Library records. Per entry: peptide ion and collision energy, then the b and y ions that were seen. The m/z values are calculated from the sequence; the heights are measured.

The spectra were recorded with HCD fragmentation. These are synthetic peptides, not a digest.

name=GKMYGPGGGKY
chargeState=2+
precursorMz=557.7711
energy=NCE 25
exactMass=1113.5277
182.081 = 13.3 = y1
186.124 = 79.6 = b2
269.128 = 1.3 = b5^2
310.176 = 5.2 = y2
317.164 = 30.7 = b3
318.161 = 2.8 = y7^2
367.198 = 4.1 = y3
424.219 = 5.2 = y4
465.213 = 3.1 = y9^2
467.234 = 19.8 = b10^2
480.228 = 35.6 = b4
481.241 = 8.8 = y5
529.260 = 7.8 = y10^2
537.249 = 16.6 = b5
578.293 = 37.5 = y6
634.302 = 1.8 = b6
635.315 = 75.9 = y7
691.323 = 4.3 = b7
748.345 = 13.4 = b8
798.378 = 77.8 = y8
805.366 = 15.0 = b9
929.419 = 100.0 = y9
933.461 = 12.5 = b10
//

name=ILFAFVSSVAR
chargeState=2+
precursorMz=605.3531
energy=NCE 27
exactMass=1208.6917
175.119 = 2.5 = y1
227.175 = 55.7 = b2
246.156 = 2.7 = y2
345.224 = 2.6 = y3
374.244 = 21.4 = b3
383.216 = 3.9 = y7^2
432.257 = 9.6 = y4
445.281 = 11.6 = b4
492.269 = 10.5 = y9^2
519.289 = 38.1 = y5
548.811 = 2.3 = y10^2
592.349 = 4.8 = b5
618.357 = 40.5 = y6
691.418 = 2.7 = b6
765.425 = 64.2 = y7
778.450 = 0.5 = b7
836.462 = 50.5 = y8
983.531 = 100.0 = y9
1096.615 = 7.6 = y10
//

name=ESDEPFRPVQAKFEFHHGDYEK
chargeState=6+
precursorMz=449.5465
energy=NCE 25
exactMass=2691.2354
147.113 = 58.1 = y1
217.082 = 100.0 = b2
276.155 = 11.2 = y2
332.109 = 17.5 = b3
344.823 = 23.8 = y8^3
374.667 = 91.6 = y6^2
436.860 = 14.6 = y10^3
439.219 = 45.5 = y3
443.196 = 19.3 = y7^2
503.237 = 51.5 = y12^3
516.730 = 29.2 = y8^2
545.923 = 23.1 = y13^3
554.270 = 25.6 = b14^3
578.946 = 10.8 = y14^3
611.297 = 86.3 = y15^3
654.786 = 36.8 = y10^2
718.833 = 9.5 = y11^2
744.704 = 14.1 = y18^3
748.326 = 22.6 = y6
754.352 = 14.0 = y12^2
//

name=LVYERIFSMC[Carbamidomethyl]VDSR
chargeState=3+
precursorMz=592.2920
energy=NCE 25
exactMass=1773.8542
175.119 = 0.4 = y1
213.160 = 12.9 = b2
262.151 = 7.1 = y2
318.642 = 1.9 = y5^2
376.223 = 0.4 = b3
377.178 = 2.3 = y3
384.162 = 0.8 = y6^2
387.729 = 0.3 = b6^2
427.678 = 0.4 = y7^2
461.263 = 0.3 = b7^2
476.246 = 2.7 = y4
501.213 = 0.4 = y8^2
504.779 = 1.0 = b8^2
635.805 = 1.5 = y10^2
636.277 = 6.7 = y5
650.315 = 0.4 = b10^2
661.367 = 0.4 = b5
700.326 = 6.0 = y11^2
767.317 = 1.9 = y6
774.451 = 1.8 = b6
781.858 = 100.0 = y12^2
831.392 = 12.2 = y13^2
854.349 = 3.7 = y7
921.519 = 1.5 = b7
1001.418 = 0.4 = y8
1008.551 = 1.7 = b8
1139.592 = 1.2 = b9
//

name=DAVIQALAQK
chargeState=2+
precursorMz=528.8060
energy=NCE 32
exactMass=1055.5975
147.113 = 66.4 = y1
187.071 = 77.1 = b2
275.171 = 9.7 = y2
286.140 = 67.3 = b3
346.208 = 25.3 = y3
386.240 = 14.0 = y7^2
459.293 = 18.8 = y4
530.330 = 42.9 = y5
658.388 = 66.4 = y6
771.472 = 100.0 = y7
870.541 = 17.6 = y8
//

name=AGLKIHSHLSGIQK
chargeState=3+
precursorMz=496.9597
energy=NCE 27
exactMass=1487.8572
129.066 = 13.6 = b2
147.113 = 100.0 = y1
242.150 = 14.0 = b3
275.171 = 14.3 = y2
310.698 = 8.1 = b6^2
354.214 = 9.4 = b7^2
370.245 = 7.8 = b4
391.730 = 45.2 = y7^2
422.743 = 60.7 = b8^2
435.246 = 53.4 = y8^2
479.285 = 49.6 = b9^2
483.329 = 16.7 = b5
503.775 = 26.8 = y9^2
522.801 = 14.2 = b10^2
532.309 = 72.9 = y5
551.312 = 77.2 = b11^2
560.317 = 58.6 = y10^2
607.854 = 88.5 = b12^2
620.388 = 26.1 = b6
624.365 = 74.0 = y11^2
645.393 = 77.2 = y6
671.883 = 81.8 = b13^2
680.907 = 37.6 = y12^2
707.420 = 18.9 = b7
709.417 = 24.2 = y13^2
782.452 = 14.5 = y7
844.479 = 9.9 = b8
869.484 = 14.4 = y8
//

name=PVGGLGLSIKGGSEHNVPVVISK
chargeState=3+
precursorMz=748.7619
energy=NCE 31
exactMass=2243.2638
147.113 = 17.8 = y1
197.128 = 56.4 = b2
234.145 = 46.8 = y2
254.150 = 19.2 = b3
311.171 = 23.9 = b4
347.229 = 24.8 = y3
424.255 = 19.6 = b5
446.297 = 14.2 = y4
481.277 = 7.5 = b6
496.798 = 7.9 = y9^2
594.361 = 6.8 = b7
633.346 = 9.1 = y12^2
642.419 = 55.1 = y6
661.857 = 9.2 = y13^2
681.393 = 10.9 = b8
695.378 = 10.4 = b15^2
725.904 = 14.7 = y14^2
741.487 = 6.0 = y7
752.399 = 22.5 = b16^2
782.446 = 6.5 = y15^2
801.934 = 46.8 = b17^2
825.962 = 23.2 = y16^2
850.460 = 5.3 = b18^2
855.530 = 9.0 = y8
882.504 = 11.4 = y17^2
899.994 = 22.8 = b19^2
911.015 = 42.5 = y18^2
949.528 = 18.7 = b20^2
967.557 = 5.4 = y19^2
992.589 = 10.3 = y9
996.068 = 11.0 = y20^2
1006.070 = 6.1 = b21^2
1024.579 = 100.0 = y21^2
1074.113 = 24.6 = y22^2
1322.706 = 11.5 = y13
1450.801 = 8.0 = y14
//

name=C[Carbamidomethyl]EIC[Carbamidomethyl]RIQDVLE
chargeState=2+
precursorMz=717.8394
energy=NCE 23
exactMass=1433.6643
148.060 = 9.6 = y1
261.145 = 47.2 = y2
290.081 = 13.4 = b2
360.152 = 0.3 = b5^2
360.213 = 2.5 = y3
403.165 = 6.1 = b3
416.694 = 0.6 = b6^2
475.240 = 3.4 = y4
480.723 = 6.2 = b7^2
516.761 = 0.2 = y8^2
538.237 = 100.0 = b8^2
563.195 = 1.8 = b4
573.303 = 0.5 = y9^2
587.771 = 75.2 = b9^2
603.298 = 2.7 = y5
644.313 = 15.1 = b10^2
716.383 = 0.3 = y6
719.296 = 3.7 = b5
832.380 = 9.2 = b6
872.484 = 2.7 = y7
960.439 = 13.6 = b7
1032.514 = 6.7 = y8
1075.466 = 19.0 = b8
1145.598 = 6.9 = y9
1174.534 = 42.1 = b9
1274.641 = 0.4 = y10
1287.618 = 4.9 = b10
//

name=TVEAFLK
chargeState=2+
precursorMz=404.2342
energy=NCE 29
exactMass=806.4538
147.113 = 17.7 = y1
201.123 = 25.7 = b2
260.197 = 20.9 = y2
330.166 = 4.9 = b3
353.710 = 1.9 = y6^2
401.203 = 4.2 = b4
407.265 = 15.8 = y3
478.302 = 16.0 = y4
548.271 = 0.9 = b5
607.345 = 100.0 = y5
706.413 = 13.9 = y6
//

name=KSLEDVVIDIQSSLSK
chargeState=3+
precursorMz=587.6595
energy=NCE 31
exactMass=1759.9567
147.113 = 21.1 = y1
216.134 = 2.8 = b2
234.145 = 19.9 = y2
347.229 = 3.1 = y3
381.721 = 8.2 = y7^2
434.261 = 11.4 = y4
458.261 = 2.7 = b4
521.293 = 57.4 = y5
573.288 = 18.3 = b5
649.352 = 43.4 = y6
672.356 = 73.0 = b6
762.436 = 31.4 = y7
771.425 = 100.0 = b7
773.422 = 9.1 = y14^2
877.463 = 61.7 = y8
884.509 = 12.7 = b8
990.547 = 24.8 = y9
999.536 = 51.1 = b9
1112.620 = 4.0 = b10
//

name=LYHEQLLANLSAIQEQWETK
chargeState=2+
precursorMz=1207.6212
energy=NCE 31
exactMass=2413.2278
147.113 = 5.5 = y1
248.160 = 28.6 = y2
377.203 = 11.9 = y3
414.214 = 79.1 = b3
543.256 = 48.6 = b4
563.282 = 48.6 = y4
598.327 = 4.7 = b10^2
671.315 = 80.9 = b5
691.341 = 32.7 = y5
784.399 = 100.0 = b6
797.933 = 2.6 = b14^2
820.384 = 31.3 = y6
897.483 = 62.5 = b7
948.442 = 43.6 = y7
968.520 = 41.7 = b8
1061.526 = 27.1 = y8
1069.547 = 27.3 = y18^2
1082.563 = 25.3 = b9
1132.563 = 23.6 = y9
1151.079 = 2.8 = y19^2
1195.647 = 29.5 = b10
1219.595 = 48.2 = y10
1282.679 = 11.9 = b11
1332.679 = 24.7 = y11
1353.716 = 10.3 = b12
1446.722 = 36.2 = y12
1466.800 = 13.7 = b13
1517.759 = 50.3 = y13
1594.859 = 7.4 = b14
1630.844 = 39.8 = y14
1723.901 = 4.0 = b15
1743.928 = 16.1 = y15
1851.960 = 4.7 = b16
1871.986 = 6.4 = y16
//

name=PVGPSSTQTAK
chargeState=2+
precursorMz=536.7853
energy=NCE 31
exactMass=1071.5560
147.113 = 9.7 = y1
197.128 = 35.2 = b2
254.150 = 13.3 = b3
410.214 = 7.6 = y8^2
438.725 = 6.7 = y9^2
722.368 = 4.8 = y7
819.421 = 17.2 = y8
876.442 = 100.0 = y9
975.511 = 17.7 = y10
//

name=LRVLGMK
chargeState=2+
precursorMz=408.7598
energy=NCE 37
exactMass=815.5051
147.113 = 44.5 = y1
241.676 = 0.5 = b4^2
270.192 = 26.4 = b2
278.153 = 7.3 = y2
335.175 = 7.0 = y3
369.261 = 11.9 = b3
448.259 = 2.7 = y4
482.345 = 8.4 = b4
539.366 = 100.0 = b5
547.327 = 3.3 = y5
670.407 = 14.7 = b6
703.428 = 2.0 = y6
//

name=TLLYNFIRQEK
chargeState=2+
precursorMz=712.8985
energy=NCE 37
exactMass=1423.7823
147.113 = 6.0 = y1
215.139 = 100.0 = b2
276.155 = 1.6 = y2
328.223 = 17.1 = b3
404.214 = 2.9 = y3
410.737 = 1.7 = y6^2
467.759 = 4.3 = y7^2
491.286 = 1.0 = b4
549.291 = 8.5 = y8^2
560.315 = 16.4 = y4
605.833 = 7.1 = y9^2
662.375 = 1.3 = y10^2
673.399 = 13.6 = y5
752.398 = 0.9 = b6
820.468 = 19.2 = y6
934.510 = 42.1 = y7
1021.583 = 1.5 = b8
1097.574 = 47.5 = y8
1149.641 = 1.0 = b9
1210.658 = 27.5 = y9
1278.684 = 0.9 = b10
1323.742 = 0.3 = y10
//